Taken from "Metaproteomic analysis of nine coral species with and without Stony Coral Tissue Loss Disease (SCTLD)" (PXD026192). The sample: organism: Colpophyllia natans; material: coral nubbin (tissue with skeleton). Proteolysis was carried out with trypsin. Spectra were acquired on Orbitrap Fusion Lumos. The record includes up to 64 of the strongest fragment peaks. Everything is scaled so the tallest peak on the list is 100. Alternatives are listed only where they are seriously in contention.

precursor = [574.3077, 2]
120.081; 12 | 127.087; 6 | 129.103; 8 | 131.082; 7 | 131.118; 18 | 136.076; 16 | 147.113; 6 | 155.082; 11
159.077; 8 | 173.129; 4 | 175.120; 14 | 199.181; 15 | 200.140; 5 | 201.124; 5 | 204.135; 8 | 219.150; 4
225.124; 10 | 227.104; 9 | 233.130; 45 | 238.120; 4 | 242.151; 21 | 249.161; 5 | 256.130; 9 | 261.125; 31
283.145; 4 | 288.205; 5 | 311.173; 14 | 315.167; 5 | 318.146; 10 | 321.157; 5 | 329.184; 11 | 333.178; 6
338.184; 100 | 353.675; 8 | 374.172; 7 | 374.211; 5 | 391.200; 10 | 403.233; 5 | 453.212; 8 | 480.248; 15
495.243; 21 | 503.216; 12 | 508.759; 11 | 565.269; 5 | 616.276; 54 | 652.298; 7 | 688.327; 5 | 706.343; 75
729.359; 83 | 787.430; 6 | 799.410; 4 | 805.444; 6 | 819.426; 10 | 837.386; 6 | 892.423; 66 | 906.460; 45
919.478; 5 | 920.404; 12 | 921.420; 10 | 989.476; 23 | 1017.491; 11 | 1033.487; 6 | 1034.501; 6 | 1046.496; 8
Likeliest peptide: IQSLPEFEGK [99%]
PTMs: none
Calculated monoisotopic mass: 1146.5921 Da
Mass error: +7.6 ppm
Fragment matches: {"immonium F": 120.081, "y1-H2O": 129.103, "y1": 147.113, "y2": 204.135, "b2-NH3": 225.124, "b2": 242.151, "b3-H2O": 311.173, "y3-H2O": 315.167, "b3": 329.184, "y3": 333.178, "y6(2+)": 353.675, "int(PEF)": 374.172, "y4": 480.248, "int(PEFE)": 503.216, "y9-H2O(2+)": 508.759, "y6-H2O": 688.327, "y6": 706.343, "y7": 819.426, "y8": 906.460, "y9-NH3": 1017.491}